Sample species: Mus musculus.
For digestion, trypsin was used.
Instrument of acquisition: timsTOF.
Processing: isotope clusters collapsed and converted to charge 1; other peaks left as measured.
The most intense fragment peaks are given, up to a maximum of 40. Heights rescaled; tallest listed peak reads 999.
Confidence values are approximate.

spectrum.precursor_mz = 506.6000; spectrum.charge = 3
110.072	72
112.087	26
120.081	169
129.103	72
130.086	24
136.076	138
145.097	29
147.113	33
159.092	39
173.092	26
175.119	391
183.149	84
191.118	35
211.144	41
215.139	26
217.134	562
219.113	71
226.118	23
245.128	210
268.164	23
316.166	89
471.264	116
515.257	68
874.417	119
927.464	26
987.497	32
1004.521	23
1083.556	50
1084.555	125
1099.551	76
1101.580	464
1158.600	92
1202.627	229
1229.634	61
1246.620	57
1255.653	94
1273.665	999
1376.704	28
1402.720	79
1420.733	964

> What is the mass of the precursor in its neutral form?
1516.778 Da, from (m/z − 1.00728) × 3.

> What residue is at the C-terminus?
Arginine (R)

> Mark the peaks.
1273.665 y11 | 1420.733 y12 | 217.134 a2 | 1101.580 y9 | 175.119 y1 | 1202.627 y10 | 245.128 b2 | 120.081 immonium F | 136.076 immonium Y | 1084.555 y9-NH3 | 874.417 y7-NH3 | 1255.653 y11-H2O | 316.166 b3 | 183.149 int(PL-CO) | 1402.720 y12-H2O | 219.113 int(FA) | 515.257 y4 | 1083.556 b10-NH3 | 211.144 int(PL) | 191.118 int(FA-CO) | 987.497 y8-NH3 | 145.097 int(AT-CO) | 173.092 int(AT) | 112.087 immonium R-NH3 | 268.164 int(PLG) | 1004.521 y8 | 226.118 int(PQ)

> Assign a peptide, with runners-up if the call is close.
PFATPLGYRPQDR, 99%

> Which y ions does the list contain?
y1, y4, y8, y9, y10, y11 and y12.

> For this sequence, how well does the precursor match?
The expected m/z is 506.6002, making the error -0.3 ppm.

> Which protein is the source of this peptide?
Bile salt-activated lipase (Cel, Q64285), residues 466 to 478.

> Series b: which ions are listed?
b2 and b3.